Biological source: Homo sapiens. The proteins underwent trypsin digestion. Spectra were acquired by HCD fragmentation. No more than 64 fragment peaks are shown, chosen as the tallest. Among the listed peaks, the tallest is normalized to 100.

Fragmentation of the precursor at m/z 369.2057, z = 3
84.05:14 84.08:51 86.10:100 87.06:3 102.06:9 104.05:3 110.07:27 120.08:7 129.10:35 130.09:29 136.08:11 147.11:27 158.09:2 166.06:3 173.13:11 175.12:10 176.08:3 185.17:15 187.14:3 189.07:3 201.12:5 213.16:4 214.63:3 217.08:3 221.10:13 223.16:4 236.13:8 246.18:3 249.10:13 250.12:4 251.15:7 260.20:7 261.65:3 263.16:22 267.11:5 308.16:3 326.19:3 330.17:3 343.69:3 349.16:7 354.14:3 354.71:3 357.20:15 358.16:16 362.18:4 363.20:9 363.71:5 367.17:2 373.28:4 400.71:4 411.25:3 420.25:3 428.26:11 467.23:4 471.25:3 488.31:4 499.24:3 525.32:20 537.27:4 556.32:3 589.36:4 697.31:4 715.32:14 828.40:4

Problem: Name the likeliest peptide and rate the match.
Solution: EHLHTDILK (firm, 99%)

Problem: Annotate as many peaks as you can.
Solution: y1+ +K (147.11) | y2+ +L (260.20) | y3+ +I (373.28) | y3++ (187.14) | y4+ +D (488.31) | y5+ +T (589.36) | y6++ +H (363.71) | y7++ +L (420.25) | y8+++ +H (326.19) | b2+ +EH (267.11) | b6++ (367.17) | y1-H2O+ (129.10) | y1-NH3+ (130.09) | y6-H2O++ (354.71) | y7-H2O++ (411.25) | b2-H2O+ (249.10) | b3-H2O+ (362.18) | b4-H2O+ (499.24) | b4-H2O++ (250.12) | b6-H2O+ (715.32) | b6-H2O++ (358.16) | b7-H2O+ (828.40) | b8-H2O++ (471.25) | a1+ (102.06) | p-H2O+++ (363.20) | int. TD (217.08) | int. HL-CO (223.16) | int. HL (251.15) | int. TDI (330.17) | int. HTD (354.14) | int. LHTD (467.23) | E-H2O immonium (84.05) | K-NH3 immonium (84.08) | L/I immonium (86.10) | H immonium (110.07)